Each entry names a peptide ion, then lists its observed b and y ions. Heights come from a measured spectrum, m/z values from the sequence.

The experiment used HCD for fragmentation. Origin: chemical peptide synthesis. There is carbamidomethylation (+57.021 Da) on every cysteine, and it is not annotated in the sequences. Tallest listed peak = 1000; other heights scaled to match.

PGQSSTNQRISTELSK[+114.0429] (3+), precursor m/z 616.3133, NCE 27
[155.08:150] b2+
[261.16:840] y1+
[283.14:280] b3+
[348.19:790] y2+
[370.17:100] b4+
[457.20:30] b5+
[461.27:160] y3+
[478.73:80] b9++
[535.27:110] b10++
[578.79:100] b11++
[588.32:20] y9++
[590.31:30] y4+
[629.31:70] b12++
[645.34:30] y10++
[672.29:30] b7+
[691.36:30] y5+
[693.83:1000] b13++
[695.87:20] y11++
[739.38:70] y12++
[750.38:730] b14++
[778.39:40] y6+
[782.90:220] y13++
[793.89:590] b15++
[846.93:210] y14++
[875.44:300] y15++
[956.45:20] b9+
[1069.54:40] b10+
[1156.57:30] b11+
[1386.66:30] b13+

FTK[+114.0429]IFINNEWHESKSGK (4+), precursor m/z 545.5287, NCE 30
[147.11:60] y1+
[204.13:90] y2+
[246.13:10] b3++
[249.12:140] b2+
[253.65:10] y5++
[291.17:150] y3+
[302.68:10] b4++
[376.21:40] b5++
[386.70:80] y7++
[419.26:60] y4+
[439.21:20] y11+++
[476.90:20] y12+++
[479.74:160] y8++
[491.26:120] b3+
[506.29:110] y5+
[525.92:10] y13+++
[544.26:90] y9++
[601.28:330] y10++
[604.35:190] b4+
[635.34:140] y6+
[644.33:110] y15+++
[658.30:1000] y11++
[678.01:60] y16+++
[714.85:350] y12++
[751.41:260] b5+
[772.39:160] y7+
[788.38:210] y13++
[837.41:10] b12++
[844.92:60] y14++
[864.50:20] b6+
[958.47:80] y8+
[1087.52:30] y9+
[1201.56:10] y10+
[1315.60:10] y11+

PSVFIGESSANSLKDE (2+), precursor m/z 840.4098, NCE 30
[148.06:120] y1+
[185.09:570] b2+
[263.09:70] y2+
[284.16:880] b3+
[391.18:450] y3+
[431.23:980] b4+
[504.27:100] y4+
[544.31:240] b5+
[591.30:210] y5+
[601.33:90] b6+
[705.34:150] y6+
[730.38:120] b7+
[766.88:110] b15++
[776.38:90] y7+
[863.41:130] y8+
[950.44:240] y9+
[1079.49:160] y10+
[1136.51:1000] y11+
[1176.55:50] b12+
[1249.59:550] y12+
[1396.66:420] y13+
[1495.73:70] y14+

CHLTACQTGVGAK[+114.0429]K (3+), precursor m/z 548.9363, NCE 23
[147.11:40] y1+
[298.10:80] b2+
[337.20:100] y6++
[372.15:80] b6++
[387.73:150] y7++
[436.18:170] b7++
[451.76:50] y8++
[460.29:60] y3+
[486.70:360] b8++
[515.22:220] b9++
[517.31:1000] y4+
[531.77:70] y9++
[564.75:110] b10++
[583.27:140] b5+
[616.38:330] y5+
[673.40:780] y6+
[743.30:140] b6+
[749.85:140] b13++
[774.45:430] y7+
[871.35:230] b7+
[1029.42:260] b9+

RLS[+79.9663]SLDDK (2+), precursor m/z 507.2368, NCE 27
[147.11:260] y1+
[262.14:1000] y2+
[270.19:140] b2+
[377.17:100] y3+
[490.25:30] y4+
[577.28:80] y5+
[637.31:30] b5+
[744.28:50] y6+
[752.33:510] b6+
[867.36:160] b7+

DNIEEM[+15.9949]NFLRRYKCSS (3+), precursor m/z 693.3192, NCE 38
[106.05:35] y1+
[193.08:35] y2+
[230.08:1000] b2+
[343.16:47] b3+
[353.11:82] y3+
[481.21:35] y4+
[535.28:24] y8++
[608.82:35] y9++
[665.84:118] y10++
[717.84:24] b11++
[739.36:71] y11++
[799.38:12] b12++
[800.37:59] y6+
[803.88:177] y12++
[868.40:306] y13++
[924.94:82] y14++

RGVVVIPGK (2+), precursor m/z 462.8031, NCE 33
[147.11:190] y1+
[204.13:280] y2+
[301.19:1000] y3+
[412.27:110] b4+
[414.27:30] y4+
[511.34:580] b5+
[624.42:880] b6+
[778.49:80] b8+

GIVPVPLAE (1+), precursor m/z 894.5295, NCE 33
[171.11:40] b2+
[219.10:60] y2+
[270.18:90] b3+
[332.18:40] y3+
[367.23:140] b4+
[429.23:1000] y4+
[466.30:20] b5+
[528.30:20] y5+
[625.36:160] y6+
[724.42:20] y7+